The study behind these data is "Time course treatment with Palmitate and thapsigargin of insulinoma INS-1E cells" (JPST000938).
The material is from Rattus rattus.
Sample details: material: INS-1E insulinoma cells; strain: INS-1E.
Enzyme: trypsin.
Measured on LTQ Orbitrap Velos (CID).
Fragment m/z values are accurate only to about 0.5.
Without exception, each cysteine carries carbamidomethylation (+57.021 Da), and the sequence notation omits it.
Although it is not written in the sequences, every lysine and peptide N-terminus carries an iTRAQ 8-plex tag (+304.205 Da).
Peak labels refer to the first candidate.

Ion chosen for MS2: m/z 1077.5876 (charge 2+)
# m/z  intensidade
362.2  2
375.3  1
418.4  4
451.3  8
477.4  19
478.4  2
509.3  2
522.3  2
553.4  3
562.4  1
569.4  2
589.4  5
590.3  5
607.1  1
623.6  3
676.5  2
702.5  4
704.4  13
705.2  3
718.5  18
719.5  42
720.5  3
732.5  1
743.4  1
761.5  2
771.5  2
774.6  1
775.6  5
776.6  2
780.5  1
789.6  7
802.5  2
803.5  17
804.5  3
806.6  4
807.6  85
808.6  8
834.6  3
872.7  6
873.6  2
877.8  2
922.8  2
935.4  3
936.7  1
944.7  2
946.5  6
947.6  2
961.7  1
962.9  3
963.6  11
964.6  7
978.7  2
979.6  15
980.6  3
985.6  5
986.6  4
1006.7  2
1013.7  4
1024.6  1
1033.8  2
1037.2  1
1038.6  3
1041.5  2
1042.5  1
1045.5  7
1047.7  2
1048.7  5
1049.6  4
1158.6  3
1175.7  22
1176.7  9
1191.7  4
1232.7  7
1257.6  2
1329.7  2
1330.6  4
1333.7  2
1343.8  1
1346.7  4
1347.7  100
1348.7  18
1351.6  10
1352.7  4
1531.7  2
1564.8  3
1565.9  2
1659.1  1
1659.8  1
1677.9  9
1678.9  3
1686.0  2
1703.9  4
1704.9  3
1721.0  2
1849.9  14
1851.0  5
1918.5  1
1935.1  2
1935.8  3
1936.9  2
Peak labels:
- y1, 451.3
- y5, 807.6
- y7, 979.6
- y9, 1191.7
- y10, 1351.6
- y12, 1564.8
- y13, 1677.9
- b2, 477.4
- b4, 704.4
- b5, 803.5
- b6, 963.6
- b8, 1175.7
- b9, 1232.7
- b10, 1347.7
- b12, 1531.7
- b14, 1703.9
- y5-H2O, 789.6
- b6-NH3, 946.5
- b8-NH3, 1158.6
- b10-H2O, 1329.7
- b14-H2O, 1686.0
- a3, 562.4
- a5, 775.6
- b2 isotope, 478.4
- b5 isotope, 804.5
- y5 isotope, 808.6
- b6-NH3 isotope, 947.6
- b6 isotope, 964.6
- y7 isotope, 980.6
- b8 isotope, 1176.7
- b10 isotope, 1348.7
- y10 isotope, 1352.7
- y12 isotope, 1565.9
- y13 isotope, 1678.9
- b14 isotope, 1704.9
Candidates, best first:
1) GDINVCIVGDPSTAK - confident
Formula: C78[13C]14H156N24[15N]2O30S
Calculated mass: 2153.1612 Da
Explained intensity: 64%
Cleavages seen: 10 of 14
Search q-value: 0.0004
Protein match: DNA replication licensing factor MCM6 (Mcm6, Q62724)
Protein positions: 74-88
Stretches of unproven order: G1-D2, I7-V8, P11-S12, T13-A14